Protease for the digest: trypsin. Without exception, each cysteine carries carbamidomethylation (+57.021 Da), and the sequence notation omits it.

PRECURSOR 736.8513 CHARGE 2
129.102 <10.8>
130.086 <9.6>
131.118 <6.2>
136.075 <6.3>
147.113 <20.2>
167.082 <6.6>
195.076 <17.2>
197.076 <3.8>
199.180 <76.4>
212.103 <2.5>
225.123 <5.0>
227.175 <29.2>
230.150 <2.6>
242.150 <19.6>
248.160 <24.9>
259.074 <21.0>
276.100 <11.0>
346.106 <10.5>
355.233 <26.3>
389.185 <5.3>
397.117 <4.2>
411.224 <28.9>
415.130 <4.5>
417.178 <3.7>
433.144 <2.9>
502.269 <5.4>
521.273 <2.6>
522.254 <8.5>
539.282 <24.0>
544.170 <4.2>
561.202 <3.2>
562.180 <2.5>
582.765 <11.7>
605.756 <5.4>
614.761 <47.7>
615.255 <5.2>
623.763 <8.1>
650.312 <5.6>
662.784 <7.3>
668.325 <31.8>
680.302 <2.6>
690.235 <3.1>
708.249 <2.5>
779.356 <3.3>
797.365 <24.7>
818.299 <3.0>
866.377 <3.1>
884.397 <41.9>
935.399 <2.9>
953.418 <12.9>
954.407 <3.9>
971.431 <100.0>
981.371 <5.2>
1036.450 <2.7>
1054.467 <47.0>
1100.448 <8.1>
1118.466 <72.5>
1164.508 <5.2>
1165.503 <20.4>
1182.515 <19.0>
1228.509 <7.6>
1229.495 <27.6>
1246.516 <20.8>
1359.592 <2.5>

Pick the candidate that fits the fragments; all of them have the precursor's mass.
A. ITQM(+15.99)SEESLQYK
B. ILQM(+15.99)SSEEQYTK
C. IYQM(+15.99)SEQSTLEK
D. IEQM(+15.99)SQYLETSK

Best fit: B

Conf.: 0.99
Annotated peaks:
| m/z | ion |
|---|---|
| 971.431 | y8 |
| 199.180 | a2 |
| 1118.466 | y9 |
| 614.761 | y10-H2O^2 |
| 1054.467 | y9-CH4SO |
| 884.397 | y7 |
| 668.325 | y5 |
| 227.175 | b2 |
| 411.224 | y3 |
| 1229.495 | y10-NH3 |
| 355.233 | b3 |
| 248.160 | y2 |
| 797.365 | y6 |
| 539.282 | y4 |
| 1246.516 | y10 |
| 147.113 | y1 |
| 242.150 | int LQ |
| 953.418 | y8-H2O |
| 276.100 | int QM(+15.99) |
| 129.102 | y1-H2O |
| 130.086 | y1-NH3 |
| 522.254 | y4-NH3 |
| 1100.448 | y9-H2O |
| 623.763 | y10^2 |
| 1228.509 | y10-H2O |
| 136.075 | Imm-Y |
| 650.312 | y5-H2O |
| 502.269 | b4 |
| 389.185 | int LQM(+15.99) |
| 615.255 | y10-NH3^2 |
| 954.407 | y8-NH3 |
| 779.356 | y6-H2O |
| 866.377 | y7-H2O |
| 680.302 | y11^2 |
| 230.150 | y2-H2O |
| 521.273 | y4-H2O |
| 1359.592 | y11 |